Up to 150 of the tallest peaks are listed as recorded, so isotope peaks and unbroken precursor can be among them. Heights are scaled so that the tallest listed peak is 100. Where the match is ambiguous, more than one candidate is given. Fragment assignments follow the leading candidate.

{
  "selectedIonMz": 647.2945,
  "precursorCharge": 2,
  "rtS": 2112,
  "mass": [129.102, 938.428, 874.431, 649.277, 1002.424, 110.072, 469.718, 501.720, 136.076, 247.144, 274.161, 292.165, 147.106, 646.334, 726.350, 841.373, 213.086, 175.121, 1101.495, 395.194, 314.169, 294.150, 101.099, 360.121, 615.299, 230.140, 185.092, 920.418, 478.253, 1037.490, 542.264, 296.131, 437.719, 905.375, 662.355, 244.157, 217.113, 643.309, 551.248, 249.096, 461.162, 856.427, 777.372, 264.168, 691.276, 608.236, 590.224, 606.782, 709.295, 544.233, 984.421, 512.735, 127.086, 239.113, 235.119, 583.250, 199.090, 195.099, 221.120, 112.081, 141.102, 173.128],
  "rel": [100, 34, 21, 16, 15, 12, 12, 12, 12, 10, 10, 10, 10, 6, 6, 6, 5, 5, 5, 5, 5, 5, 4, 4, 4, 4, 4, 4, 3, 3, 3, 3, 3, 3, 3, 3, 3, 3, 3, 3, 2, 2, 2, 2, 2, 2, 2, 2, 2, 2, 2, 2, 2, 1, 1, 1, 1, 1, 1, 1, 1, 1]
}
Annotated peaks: 294.150 is y2 +M(ox)K | 395.194 is y3 +T | 542.264 is y4 +F | 643.309 is y5 +T | 905.375 is y7 +DM(ox) | 1002.424 is y8 +P | 501.720 is y8^2 | 583.250 is y9^2 +Y | 292.165 is b2 +KY | 129.102 is y1-18 | 726.350 is y6-64 | 841.373 is y7-64 | 938.428 is y8-64 | 984.421 is y8-18 | 469.718 is y8-64^2 | 1101.495 is y9-64 | 551.248 is y9-64^2 | 264.168 is a2 | 615.299 is precursor-64^2 | 136.076 is imm. Y
Candidate: KYPDM(ox)TFTM(ox)K
Confidence: 99%
PTMs: oxidation on M5 and oxidation on M9; Mass error: -2.8 ppm; Share of listed intensity explained: 58%; Bond coverage: 7 of 9; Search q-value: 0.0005

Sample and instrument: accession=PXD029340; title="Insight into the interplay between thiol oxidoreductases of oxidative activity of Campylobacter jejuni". The specimen is from Campylobacter jejuni subsp. jejuni 81116. Recorded for this sample: strain: 81116; genome: CP000814; material: cells; extract: periplasmic proteins (osmotic shock, TCA precipitation); medium: BHI with 5% fetal bovine serum; time: 16-18 h; setting: microaerobic, 37 °C. The enzyme used for digestion was trypsin. Mass spectrometer used: Q Exactive.